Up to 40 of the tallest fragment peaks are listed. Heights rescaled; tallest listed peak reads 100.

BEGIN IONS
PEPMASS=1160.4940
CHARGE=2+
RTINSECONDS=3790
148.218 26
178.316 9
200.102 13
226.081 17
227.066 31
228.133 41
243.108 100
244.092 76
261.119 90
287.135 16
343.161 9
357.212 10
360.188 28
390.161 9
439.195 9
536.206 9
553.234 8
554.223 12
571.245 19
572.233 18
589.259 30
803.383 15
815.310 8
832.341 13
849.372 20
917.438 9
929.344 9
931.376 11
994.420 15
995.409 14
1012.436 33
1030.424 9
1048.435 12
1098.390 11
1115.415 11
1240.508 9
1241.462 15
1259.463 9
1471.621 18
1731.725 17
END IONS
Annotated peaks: 200.102: b2 | 228.133: int VQ | 243.108: y2-H2O | 244.092: y2-NH3 | 261.119: y2 | 287.135: b3 | 343.161: y3-NH3 | 357.212: int GSLV | 360.188: y3 | 390.161: int SSTN | 571.245: b6-H2O | 572.233: b6-NH3 | 589.259: b6 | 803.383: y8 | 815.310: int PYYC(nem)Y | 832.341: b8-NH3 | 849.372: b8 | 917.438: y9 | 929.344: int PYYC(nem)YN | 994.420: b9-H2O | 995.409: b9-NH3 | 1012.436: b9 | 1240.508: b10 | 1471.621: y12 | 1731.725: y14
Putative peptide: AQSSTNPYYC(nem)YNGEGSLVQN (confidence 99%)
Elemental formula: C99H142N26O37S
Theoretical neutral mass: 2318.9750 Da
Share of listed intensity explained: 76%
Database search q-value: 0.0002
Order not shown by the fragments: A1-Q2, S4-N6, P7-Y8, G13-L17, Q19-N20

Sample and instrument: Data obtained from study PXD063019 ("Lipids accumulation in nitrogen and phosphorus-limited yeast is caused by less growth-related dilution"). Organisms in this study: Yarrowia lipolytica and Rhodotorula toruloides. Sample details: strain: IFO0880; material: cells; method: label-free data-dependent acquisition, Orbitrap Fusion Lumos. Enzyme used for proteolysis: trypsin. The fragmentation method was HCD.